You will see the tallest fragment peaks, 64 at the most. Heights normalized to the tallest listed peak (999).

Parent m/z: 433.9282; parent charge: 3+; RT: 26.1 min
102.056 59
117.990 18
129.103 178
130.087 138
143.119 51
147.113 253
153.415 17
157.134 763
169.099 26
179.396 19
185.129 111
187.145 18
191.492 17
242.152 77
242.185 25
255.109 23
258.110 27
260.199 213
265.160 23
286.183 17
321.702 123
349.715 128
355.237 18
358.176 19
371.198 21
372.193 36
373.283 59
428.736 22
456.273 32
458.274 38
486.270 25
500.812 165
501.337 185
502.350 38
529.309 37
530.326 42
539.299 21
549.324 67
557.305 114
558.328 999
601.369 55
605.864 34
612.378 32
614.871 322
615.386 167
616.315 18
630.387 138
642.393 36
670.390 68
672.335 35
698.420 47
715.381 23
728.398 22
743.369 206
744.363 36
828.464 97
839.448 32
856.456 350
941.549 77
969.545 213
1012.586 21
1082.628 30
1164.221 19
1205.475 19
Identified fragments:
- 147.113: y1
- 260.199: y2
- 373.283: y3
- 187.145: y3^2
- 501.337: y5
- 630.387: y6
- 500.812: y9^2
- 558.328: y10^2
- 614.871: y11^2
- 185.129: b2
- 557.305: b5
- 670.390: b6
- 856.456: b8
- 428.736: b8^2
- 129.103: y1-H2O
- 130.087: y1-NH3
- 612.378: y6-H2O
- 549.324: y10-H2O^2
- 605.864: y11-H2O^2
- 539.299: b5-H2O
- 157.134: a2
- 529.309: a5
- 642.393: a6
- 828.464: a8
- 242.152: internal GAL
- 258.110: internal EGA
- 355.237: internal GALL
- 486.270: internal IDRT
- 102.056: imm. E
Peptide: AIDRTLEGALLK - 0.99
Chemical formula: C57H102N16O18 | Monoisotopic mass: 1298.7558 Da | Error: +5.4 ppm | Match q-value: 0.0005 | Measured neutral mass: 1298.763 Da | Cleavage: one end was not made by the enzyme | Order not shown by the fragments: R4-T5

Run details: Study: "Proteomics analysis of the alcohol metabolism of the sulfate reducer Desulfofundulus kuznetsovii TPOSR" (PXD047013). The sample comes from Desulfofundulus sp. TPOSR. Digestion of the proteins employed trypsin. Fragmentation: HCD; instrument: Orbitrap Exploris 480.